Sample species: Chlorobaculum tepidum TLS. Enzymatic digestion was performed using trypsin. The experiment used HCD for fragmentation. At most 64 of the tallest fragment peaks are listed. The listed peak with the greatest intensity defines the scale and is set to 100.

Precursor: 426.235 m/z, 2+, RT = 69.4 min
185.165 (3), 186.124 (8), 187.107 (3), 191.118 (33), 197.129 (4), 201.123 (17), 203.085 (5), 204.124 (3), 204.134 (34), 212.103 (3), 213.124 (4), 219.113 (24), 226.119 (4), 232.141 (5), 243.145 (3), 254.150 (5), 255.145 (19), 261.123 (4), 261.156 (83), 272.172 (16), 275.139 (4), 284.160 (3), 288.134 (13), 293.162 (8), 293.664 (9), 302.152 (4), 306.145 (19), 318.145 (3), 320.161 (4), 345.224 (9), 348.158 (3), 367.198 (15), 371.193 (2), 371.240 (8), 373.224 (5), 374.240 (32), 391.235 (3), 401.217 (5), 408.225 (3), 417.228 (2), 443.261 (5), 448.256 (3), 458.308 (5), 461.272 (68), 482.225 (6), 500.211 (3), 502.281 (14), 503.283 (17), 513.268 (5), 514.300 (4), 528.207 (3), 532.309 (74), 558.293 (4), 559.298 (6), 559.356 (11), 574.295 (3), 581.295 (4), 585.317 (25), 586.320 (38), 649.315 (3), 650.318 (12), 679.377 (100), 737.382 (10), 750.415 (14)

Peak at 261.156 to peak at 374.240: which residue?
The gap amounts to 113.084; the matching residue is leucine or isoleucine (L/I) at residue mass 113.084.

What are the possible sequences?
TAFASLGGK (99%)

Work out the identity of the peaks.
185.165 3 none
186.124 8 y(2)-H2O
187.107 3 y(2)-NH3
191.118 33 int. AF-CO
197.129 4 none
201.123 17 int. SL
203.085 5 none
204.124 3 none
204.134 34 y(2)
212.103 3 none
213.124 4 none
219.113 24 int. AF
226.119 4 none
232.141 5 none
243.145 3 y(3)-H2O
254.150 5 none
255.145 19 none
261.123 4 none
261.156 83 y(3)
272.172 16 none
275.139 4 none
284.160 3 none
288.134 13 int. FAS-H2O
293.162 8 none
293.664 9 none
302.152 4 b(3)-H2O
306.145 19 int. FAS
318.145 3 none
320.161 4 b(3)
345.224 9 none
348.158 3 none
367.198 15 y(8)-NH3²⁺
371.193 2 none
371.240 8 none
373.224 5 none
374.240 32 y(4)
391.235 3 none
401.217 5 none
408.225 3 none
417.228 2 prec-H2O²⁺
443.261 5 y(5)-H2O
448.256 3 none
458.308 5 none
461.272 68 y(5)
482.225 6 none
500.211 3 none
502.281 14 none
503.283 17 none
513.268 5 none
514.300 4 y(6)-H2O
528.207 3 none
532.309 74 y(6)
558.293 4 none
559.298 6 none
559.356 11 none
574.295 3 none
581.295 4 none
585.317 25 none
586.320 38 none
649.315 3 none
650.318 12 none
679.377 100 y(7)
737.382 10 none
750.415 14 y(8)